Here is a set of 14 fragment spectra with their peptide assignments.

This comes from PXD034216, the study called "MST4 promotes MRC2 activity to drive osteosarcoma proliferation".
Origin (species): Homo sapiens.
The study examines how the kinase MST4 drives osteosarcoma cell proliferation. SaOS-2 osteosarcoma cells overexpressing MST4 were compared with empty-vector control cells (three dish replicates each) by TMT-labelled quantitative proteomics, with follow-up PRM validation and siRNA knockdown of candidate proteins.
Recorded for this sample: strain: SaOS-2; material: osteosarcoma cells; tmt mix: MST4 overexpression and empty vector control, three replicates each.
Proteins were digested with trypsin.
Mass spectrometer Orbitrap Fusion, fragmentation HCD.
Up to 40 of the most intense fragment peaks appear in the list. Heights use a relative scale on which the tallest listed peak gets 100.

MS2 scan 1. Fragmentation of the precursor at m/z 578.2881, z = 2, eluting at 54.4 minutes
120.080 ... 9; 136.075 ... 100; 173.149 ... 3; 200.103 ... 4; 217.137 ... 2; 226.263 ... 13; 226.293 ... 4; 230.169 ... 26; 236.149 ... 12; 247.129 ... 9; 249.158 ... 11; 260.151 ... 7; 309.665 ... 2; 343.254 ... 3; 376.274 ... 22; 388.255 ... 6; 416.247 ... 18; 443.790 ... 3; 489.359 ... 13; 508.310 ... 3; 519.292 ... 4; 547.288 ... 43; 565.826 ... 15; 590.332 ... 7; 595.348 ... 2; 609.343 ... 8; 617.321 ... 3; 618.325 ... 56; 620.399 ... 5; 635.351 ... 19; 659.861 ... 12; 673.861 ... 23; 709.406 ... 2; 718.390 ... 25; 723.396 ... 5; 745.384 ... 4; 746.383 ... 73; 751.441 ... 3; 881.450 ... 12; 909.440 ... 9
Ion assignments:
| m/z | ion |
|---|---|
| 247.13 | y(2) +ID |
| 416.25 | b(1) +(tmt)-W |
| 547.29 | b(2) +M |
| 618.33 | b(3) +A |
| 746.38 | b(4) +Q |
| 909.44 | b(5) +Y |
| 388.26 | a(1) |
| 519.29 | a(2) |
| 590.33 | a(3) |
| 718.39 | a(4) |
| 881.45 | a(5) |
| 200.10 | int. AQ |
| 136.08 | immonium Y |
| 230.17 | whole tag |
Candidates:
#1 (tmt)-WMAQYID, probability 0.95
Mods: a TMT 6/10/11-plex tag on the N-terminus; Formula: C51[13C]4H79N10[15N]O14S; Monoisotopic mass: 1154.5633 Da; Matched intensity: 65%; Cleavages seen: 5 of 6; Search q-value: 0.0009; Species: Homo sapiens; Neutral mass: 1154.562 Da

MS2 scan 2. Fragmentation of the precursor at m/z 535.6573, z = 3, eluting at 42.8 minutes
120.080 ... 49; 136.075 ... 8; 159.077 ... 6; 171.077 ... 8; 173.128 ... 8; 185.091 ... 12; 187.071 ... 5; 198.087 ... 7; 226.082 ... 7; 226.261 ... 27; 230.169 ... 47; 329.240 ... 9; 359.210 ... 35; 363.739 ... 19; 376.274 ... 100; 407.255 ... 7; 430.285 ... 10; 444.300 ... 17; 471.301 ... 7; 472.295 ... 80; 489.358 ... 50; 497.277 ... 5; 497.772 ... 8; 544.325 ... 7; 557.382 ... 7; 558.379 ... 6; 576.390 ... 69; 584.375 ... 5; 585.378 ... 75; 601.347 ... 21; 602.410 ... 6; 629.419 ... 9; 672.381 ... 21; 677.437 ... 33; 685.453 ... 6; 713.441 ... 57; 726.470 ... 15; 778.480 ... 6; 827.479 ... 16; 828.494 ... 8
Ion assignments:
| m/z | ion |
|---|---|
| 376.27 | y(1) +K(tmt) |
| 489.36 | y(2) +L |
| 576.39 | y(3) +S |
| 677.44 | y(4) +T |
| 778.48 | y(5) +T |
| 359.21 | b(1) +(tmt)-E |
| 472.30 | b(2) +I |
| 585.38 | b(3) +L |
| 713.44 | b(4) +Q |
| 827.48 | b(5) +N |
| 558.38 | y(3)-18 |
| 444.30 | a(2) |
| 557.38 | a(3) |
| 230.17 | whole tag |
Candidates:
#1 (tmt)-EILQNTTSLK(tmt), probability 0.99
Mods: a TMT 6/10/11-plex tag on the N-terminus and a TMT 6/10/11-plex tag on K10; Formula: C65[13C]8H127N15[15N]2O22; Monoisotopic mass: 1603.9551 Da; Matched intensity: 67%; Cleavages seen: 9 of 9; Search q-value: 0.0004; Species: Homo sapiens; Neutral mass: 1603.950 Da

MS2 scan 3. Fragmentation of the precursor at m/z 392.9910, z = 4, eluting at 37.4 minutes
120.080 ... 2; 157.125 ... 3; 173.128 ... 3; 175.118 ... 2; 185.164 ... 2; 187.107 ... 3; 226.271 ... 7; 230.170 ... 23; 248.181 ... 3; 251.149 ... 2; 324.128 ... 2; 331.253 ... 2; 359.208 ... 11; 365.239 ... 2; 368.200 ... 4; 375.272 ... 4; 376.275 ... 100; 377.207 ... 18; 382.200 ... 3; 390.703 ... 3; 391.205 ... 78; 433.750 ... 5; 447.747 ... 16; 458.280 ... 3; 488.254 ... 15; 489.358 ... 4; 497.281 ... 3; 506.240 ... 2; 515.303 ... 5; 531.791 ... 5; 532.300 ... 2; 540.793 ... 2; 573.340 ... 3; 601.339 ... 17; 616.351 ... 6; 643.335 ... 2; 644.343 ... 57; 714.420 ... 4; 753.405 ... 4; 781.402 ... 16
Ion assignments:
| m/z | ion |
|---|---|
| 376.28 | y(1) +K(tmt) |
| 489.36 | y(2) +I |
| 359.21 | b(1) +(tmt)-E |
| 458.28 | b(2) +V |
| 515.30 | b(3) +G |
| 644.34 | b(4) +E |
| 781.40 | b(5) +H |
| 391.21 | b(5)^2 |
| 447.75 | b(6)^2 +L |
| 497.28 | b(7)^2 +V |
| 540.79 | b(8)^2 +S |
| 382.20 | b(5)-18^2 |
| 531.79 | b(8)-18^2 |
| 616.35 | a(4) |
| 753.41 | a(5) |
| 187.11 | int. VS |
| 251.15 | int. HL |
| 324.13 | int. GEH |
| 230.17 | whole tag |
Candidates:
#1 (tmt)-EVGEHLVSIK(tmt), probability 0.99
Mods: a TMT 6/10/11-plex tag on the N-terminus and a TMT 6/10/11-plex tag on K10; Formula: C65[13C]8H123N15[15N]2O20; Monoisotopic mass: 1567.9339 Da; Matched intensity: 77%; Cleavages seen: 9 of 9; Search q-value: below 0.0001; Species: Homo sapiens; Neutral mass: 1567.935 Da

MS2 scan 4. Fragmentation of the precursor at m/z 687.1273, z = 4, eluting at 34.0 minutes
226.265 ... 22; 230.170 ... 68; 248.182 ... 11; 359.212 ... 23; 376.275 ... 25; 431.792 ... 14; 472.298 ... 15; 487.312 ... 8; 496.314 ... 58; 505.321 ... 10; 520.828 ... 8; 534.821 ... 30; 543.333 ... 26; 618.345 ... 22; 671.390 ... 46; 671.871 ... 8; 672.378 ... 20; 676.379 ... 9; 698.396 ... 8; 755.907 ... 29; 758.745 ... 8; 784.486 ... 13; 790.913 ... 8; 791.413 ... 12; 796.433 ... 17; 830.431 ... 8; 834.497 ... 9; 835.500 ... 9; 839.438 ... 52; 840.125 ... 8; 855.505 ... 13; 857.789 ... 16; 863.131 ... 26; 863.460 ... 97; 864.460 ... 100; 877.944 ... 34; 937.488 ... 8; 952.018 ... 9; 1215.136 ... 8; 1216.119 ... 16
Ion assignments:
| m/z | ion |
|---|---|
| 376.28 | y(1) +K(tmt) |
| 505.32 | y(2) +E |
| 431.79 | y(3)^2 +K(tmt) |
| 496.31 | y(4)^2 +E |
| 618.35 | y(6)^2 +ED |
| 790.91 | y(9)^2 +TED |
| 839.44 | y(10)^2 +P |
| 758.75 | y(16)^3 |
| 796.43 | y(17)^3 +L |
| 359.21 | b(1) +(tmt)-E |
| 472.30 | b(2) +L |
| 543.33 | b(3) +A |
| 671.39 | b(4) +Q |
| 784.49 | b(5) +I |
| 855.51 | b(6) +A |
| 534.82 | b(8)^2 +GR |
| 698.40 | b(11)^2 +PTE |
| 755.91 | b(12)^2 +D |
| 877.94 | b(14)^2 +ED |
| 487.31 | y(2)-18 |
| 830.43 | y(10)-18^2 |
| 937.49 | y(12)-17^2 |
| 230.17 | whole tag |
| 791.41 | y(9)^2 M+1 |
Candidates:
#1 (tmt)-ELAQIAGRPTEDEDEK(tmt)EK(tmt), probability 0.99
Mods: a TMT 6/10/11-plex tag on the N-terminus, a TMT 6/10/11-plex tag on K16 and a TMT 6/10/11-plex tag on K18; Formula: C109[13C]12H200N27[15N]3O41; Monoisotopic mass: 2744.4801 Da; Matched intensity: 60%; Cleavages seen: 14 of 17; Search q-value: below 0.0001; Species: Homo sapiens; Neutral mass: 2744.480 Da

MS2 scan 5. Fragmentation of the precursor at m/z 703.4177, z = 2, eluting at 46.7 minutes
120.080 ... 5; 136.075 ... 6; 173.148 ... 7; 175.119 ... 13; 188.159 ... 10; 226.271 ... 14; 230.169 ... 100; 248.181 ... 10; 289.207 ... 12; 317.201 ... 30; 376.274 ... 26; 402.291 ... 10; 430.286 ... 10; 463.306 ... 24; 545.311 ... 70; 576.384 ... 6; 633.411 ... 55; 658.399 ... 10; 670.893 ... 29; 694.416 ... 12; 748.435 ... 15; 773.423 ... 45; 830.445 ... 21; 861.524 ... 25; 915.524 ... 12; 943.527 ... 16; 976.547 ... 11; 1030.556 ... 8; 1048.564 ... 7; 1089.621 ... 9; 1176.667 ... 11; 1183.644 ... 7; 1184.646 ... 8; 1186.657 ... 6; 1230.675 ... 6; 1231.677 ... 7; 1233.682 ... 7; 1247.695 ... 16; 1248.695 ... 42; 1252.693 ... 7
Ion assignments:
| m/z | ion |
|---|---|
| 376.27 | y(1) +K(tmt) |
| 463.31 | y(2) +S |
| 576.38 | y(3) +L |
| 633.41 | y(4) +G |
| 748.44 | y(5) +D |
| 861.52 | y(6) +L |
| 976.55 | y(7) +D |
| 1089.62 | y(8) +L |
| 317.20 | b(1) +(tmt)-S |
| 430.29 | b(2) +L |
| 545.31 | b(3) +D |
| 658.40 | b(4) +L |
| 773.42 | b(5) +D |
| 830.45 | b(6) +G |
| 943.53 | b(7) +L |
| 1030.56 | b(8) +S |
| 289.21 | a(1) |
| 402.29 | a(2) |
| 694.42 | parent-18^2 |
| 230.17 | whole tag |
Candidates:
#1 (tmt)-SLDLDGLSK(tmt), probability 0.99
Mods: a TMT 6/10/11-plex tag on the N-terminus and a TMT 6/10/11-plex tag on K9; Formula: C56[13C]8H110N12[15N]2O20; Monoisotopic mass: 1404.8230 Da; Matched intensity: 69%; Cleavages seen: 8 of 8; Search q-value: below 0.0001; Species: Homo sapiens; Neutral mass: 1404.821 Da

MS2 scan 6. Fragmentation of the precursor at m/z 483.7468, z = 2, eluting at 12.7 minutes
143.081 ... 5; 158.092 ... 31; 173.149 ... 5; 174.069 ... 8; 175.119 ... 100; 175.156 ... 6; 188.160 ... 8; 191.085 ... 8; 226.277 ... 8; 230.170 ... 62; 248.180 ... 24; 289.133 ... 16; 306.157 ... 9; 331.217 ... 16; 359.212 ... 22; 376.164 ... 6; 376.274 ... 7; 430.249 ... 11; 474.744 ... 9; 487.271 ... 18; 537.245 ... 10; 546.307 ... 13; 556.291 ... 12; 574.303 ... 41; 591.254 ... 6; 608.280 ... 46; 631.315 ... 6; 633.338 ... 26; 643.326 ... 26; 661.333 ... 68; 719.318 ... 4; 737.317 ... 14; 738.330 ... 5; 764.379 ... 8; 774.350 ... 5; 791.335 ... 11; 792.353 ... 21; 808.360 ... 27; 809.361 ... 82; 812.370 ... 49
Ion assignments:
| m/z | ion |
|---|---|
| 175.12 | y(1) +R |
| 306.16 | y(2) +M |
| 537.25 | y(5) +GSS |
| 608.28 | y(6) +A |
| 359.21 | b(1) +(tmt)-E |
| 430.25 | b(2) +A |
| 487.27 | b(3) +G |
| 574.30 | b(4) +S |
| 661.33 | b(5) +S |
| 158.09 | y(1)-17 |
| 289.13 | y(2)-17 |
| 376.16 | y(3)-17 |
| 591.25 | y(6)-17 |
| 556.29 | b(4)-18 |
| 643.33 | b(5)-18 |
| 331.22 | a(1) |
| 546.31 | a(4) |
| 633.34 | a(5) |
| 474.74 | parent-18^2 |
| 230.17 | whole tag |
Candidates:
#1 (tmt)-EAGSSMR, probability 0.99
Mods: a TMT 6/10/11-plex tag on the N-terminus; Formula: C35[13C]4H68N11[15N]O14S; Monoisotopic mass: 965.4803 Da; Matched intensity: 64%; Cleavages seen: 6 of 6; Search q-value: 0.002; Species: Homo sapiens; Neutral mass: 965.479 Da

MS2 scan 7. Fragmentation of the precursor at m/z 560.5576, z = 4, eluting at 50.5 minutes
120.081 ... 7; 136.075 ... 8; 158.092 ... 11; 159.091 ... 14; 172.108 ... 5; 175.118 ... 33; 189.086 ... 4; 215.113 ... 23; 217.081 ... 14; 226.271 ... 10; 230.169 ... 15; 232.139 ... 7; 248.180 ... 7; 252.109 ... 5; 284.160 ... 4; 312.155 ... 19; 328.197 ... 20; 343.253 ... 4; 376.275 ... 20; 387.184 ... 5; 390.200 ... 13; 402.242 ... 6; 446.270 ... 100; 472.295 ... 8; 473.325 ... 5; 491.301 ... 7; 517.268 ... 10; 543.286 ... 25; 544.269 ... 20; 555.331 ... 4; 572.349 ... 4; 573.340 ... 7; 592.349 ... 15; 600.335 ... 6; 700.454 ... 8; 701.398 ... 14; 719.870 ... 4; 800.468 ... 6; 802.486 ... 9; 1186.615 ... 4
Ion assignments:
| m/z | ion |
|---|---|
| 376.28 | y(1) +K(tmt) |
| 491.30 | y(2) +D |
| 592.35 | y(3) +T |
| 802.49 | y(5) +PL |
| 343.25 | b(1) +(tmt)-L |
| 472.30 | b(2) +E |
| 573.34 | b(3) +T |
| 701.40 | b(4) +Q |
| 800.47 | b(5) +V |
| 1186.62 | b(8) +WEA |
| 555.33 | b(3)-18 |
| 159.09 | immonium W |
| 230.17 | whole tag |
Candidates:
#1 (tmt)-LETQVWEAHNPLTDK(tmt), probability 0.99
Mods: a TMT 6/10/11-plex tag on the N-terminus and a TMT 6/10/11-plex tag on K15; Formula: C95[13C]8H161N23[15N]2O30; Monoisotopic mass: 2238.2050 Da; Matched intensity: 25%; Cleavages seen: 10 of 14; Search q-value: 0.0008; Species: Homo sapiens; Neutral mass: 2238.201 Da

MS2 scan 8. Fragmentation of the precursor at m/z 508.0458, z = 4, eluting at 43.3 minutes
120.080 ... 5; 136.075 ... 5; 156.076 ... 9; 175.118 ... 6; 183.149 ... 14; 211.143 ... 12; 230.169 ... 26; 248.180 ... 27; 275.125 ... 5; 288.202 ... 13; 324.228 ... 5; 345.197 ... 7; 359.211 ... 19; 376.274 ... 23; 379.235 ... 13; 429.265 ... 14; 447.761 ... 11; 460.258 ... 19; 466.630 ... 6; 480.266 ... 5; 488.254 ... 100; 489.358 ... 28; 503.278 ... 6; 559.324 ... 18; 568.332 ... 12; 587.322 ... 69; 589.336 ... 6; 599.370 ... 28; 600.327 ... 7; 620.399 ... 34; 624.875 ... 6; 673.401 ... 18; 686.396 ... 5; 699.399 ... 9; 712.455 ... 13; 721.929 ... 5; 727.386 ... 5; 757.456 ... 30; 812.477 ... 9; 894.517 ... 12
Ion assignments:
| m/z | ion |
|---|---|
| 376.27 | y(1) +K(tmt) |
| 489.36 | y(2) +L |
| 620.40 | y(3) +M |
| 757.46 | y(4) +H |
| 379.24 | y(4)^2 |
| 447.76 | y(5)^2 +H |
| 568.33 | y(7)^2 +LQ |
| 624.88 | y(8)^2 +I |
| 673.40 | y(9)^2 +P |
| 721.93 | y(10)^2 +P |
| 359.21 | b(1) +(tmt)-E |
| 488.25 | b(2) +E |
| 587.32 | b(3) +V |
| 894.52 | b(6) +PPI |
| 503.28 | y(6)-17^2 |
| 460.26 | a(2) |
| 559.32 | a(3) |
| 183.15 | int. PI-28 |
| 211.14 | int. PI |
| 275.13 | int. HH |
| 324.23 | int. PIL |
| 686.40 | int. PPILQH |
| 230.17 | whole tag |
Candidates:
#1 (tmt)-EEVPPILQHHMLK(tmt), probability 0.99
Mods: a TMT 6/10/11-plex tag on the N-terminus and a TMT 6/10/11-plex tag on K13; Formula: C87[13C]8H155N21[15N]2O23S; Monoisotopic mass: 2028.1596 Da; Matched intensity: 74%; Cleavages seen: 11 of 12; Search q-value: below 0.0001; Species: Homo sapiens; Neutral mass: 2028.154 Da

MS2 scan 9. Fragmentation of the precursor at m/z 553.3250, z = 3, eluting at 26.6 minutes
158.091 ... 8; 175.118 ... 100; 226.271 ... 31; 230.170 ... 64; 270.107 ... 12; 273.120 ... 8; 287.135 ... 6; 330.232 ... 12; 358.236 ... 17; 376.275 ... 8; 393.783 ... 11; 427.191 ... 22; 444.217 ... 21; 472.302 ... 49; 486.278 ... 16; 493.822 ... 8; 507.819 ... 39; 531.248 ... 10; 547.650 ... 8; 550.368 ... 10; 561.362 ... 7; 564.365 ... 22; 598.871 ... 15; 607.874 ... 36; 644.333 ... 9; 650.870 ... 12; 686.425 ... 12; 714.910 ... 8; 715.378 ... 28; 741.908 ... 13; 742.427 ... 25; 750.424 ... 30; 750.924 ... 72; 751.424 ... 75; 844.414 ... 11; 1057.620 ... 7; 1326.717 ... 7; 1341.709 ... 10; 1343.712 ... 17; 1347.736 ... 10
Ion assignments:
| m/z | ion |
|---|---|
| 175.12 | y(1) +R |
| 444.22 | y(4) +PGD |
| 531.25 | y(5) +S |
| 644.33 | y(6) +L |
| 715.38 | y(7) +A |
| 844.41 | y(8) +E |
| 650.87 | y(10)^2 +K(tmt)V |
| 358.24 | b(1) +(tmt)-Q |
| 472.30 | b(4)^2 +K(tmt)VE |
| 507.82 | b(5)^2 +A |
| 564.37 | b(6)^2 +L |
| 607.87 | b(7)^2 +S |
| 742.43 | b(10)^2 +PGD |
| 158.09 | y(1)-17 |
| 273.12 | y(2)-17 |
| 427.19 | y(4)-17 |
| 598.87 | b(7)-18^2 |
| 330.23 | a(1) |
| 547.65 | parent-17^3 |
| 270.11 | int. PGD |
| 230.17 | whole tag |
Candidates:
#1 (tmt)-QK(tmt)VEALSPGDR, probability 0.99
Mods: a TMT 6/10/11-plex tag on the N-terminus and a TMT 6/10/11-plex tag on K2; Formula: C66[13C]8H126N18[15N]2O22; Monoisotopic mass: 1656.9565 Da; Matched intensity: 60%; Cleavages seen: 7 of 10; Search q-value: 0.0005; Species: Homo sapiens; Neutral mass: 1656.953 Da

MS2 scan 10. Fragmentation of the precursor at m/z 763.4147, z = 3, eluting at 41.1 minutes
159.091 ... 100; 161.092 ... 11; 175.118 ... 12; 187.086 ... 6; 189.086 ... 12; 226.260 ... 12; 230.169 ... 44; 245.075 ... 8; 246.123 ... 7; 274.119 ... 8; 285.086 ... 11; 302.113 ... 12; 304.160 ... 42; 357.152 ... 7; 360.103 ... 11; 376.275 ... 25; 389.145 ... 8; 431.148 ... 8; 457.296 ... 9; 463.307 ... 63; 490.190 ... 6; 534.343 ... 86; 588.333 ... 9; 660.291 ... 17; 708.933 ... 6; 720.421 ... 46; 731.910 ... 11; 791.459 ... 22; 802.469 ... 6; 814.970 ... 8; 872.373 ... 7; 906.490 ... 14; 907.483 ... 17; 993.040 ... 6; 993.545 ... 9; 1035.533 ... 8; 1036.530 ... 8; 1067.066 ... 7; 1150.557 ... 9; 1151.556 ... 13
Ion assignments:
| m/z | ion |
|---|---|
| 175.12 | y(1) +R |
| 304.16 | y(2) +E |
| 660.29 | y(6) |
| 872.37 | y(8) +PD |
| 457.30 | b(3) +(tmt)-AGV |
| 588.33 | b(4) +M |
| 802.47 | b(6) +LT |
| 708.93 | b(10)^2 |
| 814.97 | b(12)^2 +PD |
| 993.04 | b(16)^2 |
| 230.17 | whole tag |
| 993.55 | b(16)^2 M+1 |
Candidates:
#1 (tmt)-AGVMLTVGTK(tmt)PDGSPDER, probability 0.90
Mods: a TMT 6/10/11-plex tag on the N-terminus and a TMT 6/10/11-plex tag on K10; Formula: C92[13C]8H168N24[15N]2O32S; Monoisotopic mass: 2287.2248 Da; Matched intensity: 24%; Cleavages seen: 7 of 17; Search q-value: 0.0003; Species: Homo sapiens; Neutral mass: 2287.222 Da

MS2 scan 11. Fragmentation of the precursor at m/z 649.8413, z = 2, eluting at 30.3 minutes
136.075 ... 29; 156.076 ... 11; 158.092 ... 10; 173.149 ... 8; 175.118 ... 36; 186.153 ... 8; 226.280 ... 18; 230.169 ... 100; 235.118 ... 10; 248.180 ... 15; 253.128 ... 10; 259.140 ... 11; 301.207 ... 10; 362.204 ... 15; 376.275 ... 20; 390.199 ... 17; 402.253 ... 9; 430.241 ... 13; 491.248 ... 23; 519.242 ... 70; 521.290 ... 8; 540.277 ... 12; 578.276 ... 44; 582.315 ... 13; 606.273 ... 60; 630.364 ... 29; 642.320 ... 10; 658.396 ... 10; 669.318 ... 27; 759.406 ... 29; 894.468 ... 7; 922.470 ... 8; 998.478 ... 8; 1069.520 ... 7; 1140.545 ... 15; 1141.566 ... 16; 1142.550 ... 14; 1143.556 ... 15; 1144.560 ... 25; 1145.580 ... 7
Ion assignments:
| m/z | ion |
|---|---|
| 175.12 | y(1) +R |
| 540.28 | y(4) +YTT |
| 669.32 | y(5) +E |
| 998.48 | y(8) +TLD |
| 301.21 | b(1) +(tmt)-A |
| 402.25 | b(2) +T |
| 630.36 | b(4) +LD |
| 759.41 | b(5) +E |
| 922.47 | b(6) +Y |
| 158.09 | y(1)-17 |
| 259.14 | y(2)-17 |
| 136.08 | immonium Y |
| 230.17 | whole tag |
Candidates:
#1 (tmt)-ATLDEYTTR, probability 0.99
Mods: a TMT 6/10/11-plex tag on the N-terminus; Formula: C53[13C]4H92N13[15N]O20; Monoisotopic mass: 1297.6717 Da; Matched intensity: 39%; Cleavages seen: 6 of 8; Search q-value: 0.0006; Species: Homo sapiens; Neutral mass: 1297.668 Da

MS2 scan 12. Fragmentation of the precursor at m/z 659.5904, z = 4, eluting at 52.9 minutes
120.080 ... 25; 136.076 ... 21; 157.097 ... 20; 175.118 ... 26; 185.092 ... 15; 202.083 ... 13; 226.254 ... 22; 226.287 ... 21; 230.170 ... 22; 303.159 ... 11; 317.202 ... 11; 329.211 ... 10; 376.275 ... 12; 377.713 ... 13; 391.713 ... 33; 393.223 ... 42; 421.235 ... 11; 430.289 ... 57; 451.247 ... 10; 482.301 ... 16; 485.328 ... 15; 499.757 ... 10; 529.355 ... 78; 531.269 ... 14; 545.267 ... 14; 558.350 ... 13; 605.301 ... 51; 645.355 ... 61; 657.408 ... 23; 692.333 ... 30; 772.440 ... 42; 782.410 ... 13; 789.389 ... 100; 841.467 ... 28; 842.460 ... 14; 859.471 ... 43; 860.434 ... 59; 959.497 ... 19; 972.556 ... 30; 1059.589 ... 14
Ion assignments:
| m/z | ion |
|---|---|
| 175.12 | y(1) +R |
| 393.22 | y(3) +AF |
| 605.30 | y(5) +PD |
| 303.16 | y(5)^2 |
| 692.33 | y(6) +S |
| 789.39 | y(7) +P |
| 860.43 | y(8) +A |
| 959.50 | y(9) +V |
| 317.20 | b(1) +(tmt)-S |
| 430.29 | b(2) +L |
| 529.36 | b(3) +V |
| 657.41 | b(4) +Q |
| 772.44 | b(5) +D |
| 859.47 | b(6) +S |
| 972.56 | b(7) +L |
| 1059.59 | b(8) +S |
| 841.47 | b(6)-18 |
| 842.46 | b(6)-17 |
| 157.10 | int. PS-28 |
| 185.09 | int. PS |
| 202.08 | int. NS |
| 120.08 | immonium F |
| 230.17 | whole tag |
Candidates:
#1 (tmt)-SLVQDSLSTNSSDLVAPSPDAFR, probability 0.99
Mods: a TMT 6/10/11-plex tag on the N-terminus; Formula: C110[13C]4H184N29[15N]O41; Monoisotopic mass: 2634.3340 Da; Matched intensity: 71%; Cleavages seen: 15 of 22; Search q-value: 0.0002; Species: Homo sapiens; Neutral mass: 2634.332 Da

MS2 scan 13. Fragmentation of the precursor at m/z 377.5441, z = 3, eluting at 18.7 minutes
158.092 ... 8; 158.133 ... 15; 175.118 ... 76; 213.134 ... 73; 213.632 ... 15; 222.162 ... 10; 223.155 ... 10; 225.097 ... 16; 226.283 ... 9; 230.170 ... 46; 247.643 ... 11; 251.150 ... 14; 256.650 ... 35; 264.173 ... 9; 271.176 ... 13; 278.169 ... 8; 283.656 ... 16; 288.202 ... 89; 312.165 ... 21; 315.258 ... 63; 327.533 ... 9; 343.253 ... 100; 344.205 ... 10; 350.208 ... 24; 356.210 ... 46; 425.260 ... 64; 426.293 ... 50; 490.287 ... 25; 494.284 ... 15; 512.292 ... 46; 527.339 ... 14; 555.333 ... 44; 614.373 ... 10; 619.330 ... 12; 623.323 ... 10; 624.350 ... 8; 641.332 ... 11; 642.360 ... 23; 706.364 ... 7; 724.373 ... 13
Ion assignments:
| m/z | ion |
|---|---|
| 175.12 | y(1) +R |
| 288.20 | y(2) +L |
| 425.26 | y(3) +H |
| 213.13 | y(3)^2 |
| 512.29 | y(4) +S |
| 256.65 | y(4)^2 |
| 641.33 | y(5) +E |
| 343.25 | b(1) +(tmt)-I |
| 490.29 | b(2) +M(ox) |
| 619.33 | b(3) +E |
| 706.36 | b(4) +S |
| 158.09 | y(1)-17 |
| 271.18 | y(2)-17 |
| 494.28 | y(4)-18 |
| 247.64 | y(4)-18^2 |
| 623.32 | y(5)-18 |
| 312.17 | y(5)-18^2 |
| 724.37 | y(6)-64 |
| 426.29 | b(2)-64 |
| 555.33 | b(3)-64 |
| 642.36 | b(4)-64 |
| 315.26 | a(1) |
| 356.21 | parent-64^3 |
| 223.16 | int. HL-28 |
| 225.10 | int. SH |
| 251.15 | int. HL |
| 230.17 | whole tag |
Candidates:
#1 (tmt)-IM(ox)ESHLR, probability 0.99
Mods: a TMT 6/10/11-plex tag on the N-terminus and oxidation on M2; Formula: C45[13C]4H84N13[15N]O14S; Monoisotopic mass: 1129.6117 Da; Matched intensity: 86%; Cleavages seen: 6 of 6; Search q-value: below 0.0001; Species: Homo sapiens; Neutral mass: 1129.610 Da

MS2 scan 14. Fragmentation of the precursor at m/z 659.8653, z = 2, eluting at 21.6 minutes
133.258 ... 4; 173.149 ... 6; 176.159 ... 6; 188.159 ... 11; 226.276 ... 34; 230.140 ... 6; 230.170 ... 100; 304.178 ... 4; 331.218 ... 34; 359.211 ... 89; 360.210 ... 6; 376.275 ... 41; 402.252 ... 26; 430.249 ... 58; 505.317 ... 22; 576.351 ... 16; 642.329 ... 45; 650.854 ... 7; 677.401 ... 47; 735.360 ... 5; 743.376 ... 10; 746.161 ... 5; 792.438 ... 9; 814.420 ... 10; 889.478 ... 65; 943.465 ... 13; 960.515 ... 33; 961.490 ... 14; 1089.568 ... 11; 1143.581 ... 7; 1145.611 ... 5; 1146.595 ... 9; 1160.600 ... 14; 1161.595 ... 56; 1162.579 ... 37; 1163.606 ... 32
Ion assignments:
| m/z | ion |
|---|---|
| 376.28 | y(1) +K(tmt) |
| 505.32 | y(2) +E |
| 576.35 | y(3) +A |
| 677.40 | y(4) +T |
| 792.44 | y(5) +D |
| 889.48 | y(6) +P |
| 960.52 | y(7) +A |
| 359.21 | b(1) +(tmt)-E |
| 430.25 | b(2) +A |
| 642.33 | b(4) +PD |
| 743.38 | b(5) +T |
| 814.42 | b(6) +A |
| 943.47 | b(7) +E |
| 331.22 | a(1) |
| 402.25 | a(2) |
| 650.85 | parent-18^2 |
| 230.17 | whole tag |
Candidates:
#1 (tmt)-EAPDTAEK(tmt), probability 0.99
Mods: a TMT 6/10/11-plex tag on the N-terminus and a TMT 6/10/11-plex tag on K8; Formula: C51[13C]8H97N11[15N]2O20; Monoisotopic mass: 1317.7182 Da; Matched intensity: 70%; Cleavages seen: 7 of 7; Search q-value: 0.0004; Species: Homo sapiens; Neutral mass: 1317.716 Da